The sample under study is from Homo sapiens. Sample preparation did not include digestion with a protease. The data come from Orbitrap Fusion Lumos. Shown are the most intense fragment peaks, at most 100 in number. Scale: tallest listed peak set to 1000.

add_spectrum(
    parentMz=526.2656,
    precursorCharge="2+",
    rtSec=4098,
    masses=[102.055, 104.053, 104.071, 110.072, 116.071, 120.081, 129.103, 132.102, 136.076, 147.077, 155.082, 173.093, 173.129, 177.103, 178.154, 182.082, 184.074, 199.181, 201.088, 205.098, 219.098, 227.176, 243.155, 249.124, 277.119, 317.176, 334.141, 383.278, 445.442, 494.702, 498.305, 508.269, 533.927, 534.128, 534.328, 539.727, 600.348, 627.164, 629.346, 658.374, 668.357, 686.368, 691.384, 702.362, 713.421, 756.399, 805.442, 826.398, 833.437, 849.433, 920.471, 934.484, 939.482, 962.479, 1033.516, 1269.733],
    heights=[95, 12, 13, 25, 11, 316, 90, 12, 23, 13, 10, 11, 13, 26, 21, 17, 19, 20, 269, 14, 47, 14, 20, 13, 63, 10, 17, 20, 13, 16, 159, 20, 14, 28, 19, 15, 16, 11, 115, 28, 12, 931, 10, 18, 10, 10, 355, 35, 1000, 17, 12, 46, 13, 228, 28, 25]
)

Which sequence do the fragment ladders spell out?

Taking the precursor at m/z 526.2656 with its charge of 2+, we get a neutral mass of 1050.517 Da.

Series: b; read from: N-terminus; start: a proton (1.007):
b ion 383.278: +382.271 = residues not identified by this step
b ion 498.305: +115.027 = D
b ion 629.346: +131.041 = M
b ion 686.368: +57.022 = G
b ion 833.437: +147.069 = F
b ion 962.479: +129.042 = E
The gap from the last b ion to the whole peptide (MH+, less water) is 71.03, which corresponds to A

Result: (382.271 Da)DMGFEA, incomplete where a mass is shown.

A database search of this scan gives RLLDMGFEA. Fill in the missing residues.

- RLL: calculated 382.269, observed 382.271
Peptide mass: 1050.517 Da (calculated).

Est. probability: 99%
Assignments: b7 at 833.437, b6 at 686.368, a7 at 805.442, imm. F at 120.081, y2-H2O at 201.088, b8 at 962.479, b4 at 498.305, b5 at 629.346, imm. E at 102.055, internal FE at 277.119, y2 at 219.098, a8 at 934.484, a6 at 658.374, internal GF-CO at 177.103, b3 at 383.278, internal LL-CO at 199.181, internal GFE at 334.141, internal GF at 205.098, internal LL at 227.176, internal FE-CO at 249.124, imm. M at 104.053, b6-H2O at 668.357